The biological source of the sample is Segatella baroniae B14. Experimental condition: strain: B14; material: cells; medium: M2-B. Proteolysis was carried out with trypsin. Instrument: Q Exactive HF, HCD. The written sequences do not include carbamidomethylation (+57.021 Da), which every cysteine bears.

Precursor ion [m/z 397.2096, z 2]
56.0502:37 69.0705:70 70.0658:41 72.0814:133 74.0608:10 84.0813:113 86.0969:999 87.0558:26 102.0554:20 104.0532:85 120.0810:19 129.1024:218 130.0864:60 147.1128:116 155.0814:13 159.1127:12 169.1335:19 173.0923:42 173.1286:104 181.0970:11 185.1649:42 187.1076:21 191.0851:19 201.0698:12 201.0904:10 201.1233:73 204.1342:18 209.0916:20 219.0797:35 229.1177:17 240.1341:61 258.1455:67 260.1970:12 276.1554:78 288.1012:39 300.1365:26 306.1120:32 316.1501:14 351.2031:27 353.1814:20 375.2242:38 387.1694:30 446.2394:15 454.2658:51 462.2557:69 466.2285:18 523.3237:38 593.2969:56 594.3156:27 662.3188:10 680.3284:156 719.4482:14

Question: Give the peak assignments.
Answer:
* 72.0814 = V immonium
* 84.0813 = K-NH3 immonium
* 86.0969 = L/I immonium
* 102.0554 = E immonium
* 104.0532 = M immonium
* 129.1024 = y1-H2O
* 130.0864 = y1-NH3
* 147.1128 = y1
* 159.1127 = int SV-CO
* 173.1286 = a2
* 187.1076 = int SV
* 191.0851 = int SM-CO
* 201.0698 = int SM-H2O
* 201.1233 = b2
* 219.0797 = int SM
* 229.1177 = int VE
* 258.1455 = y2-H2O
* 276.1554 = y2
* 288.1012 = int SMS-H2O
* 306.1120 = int SMS
* 316.1501 = int SVE
* 375.2242 = y3
* 462.2557 = y4
* 593.2969 = y5
* 662.3188 = y6-H2O
* 680.3284 = y6

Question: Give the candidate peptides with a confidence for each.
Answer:
  ISMSVEK, 99%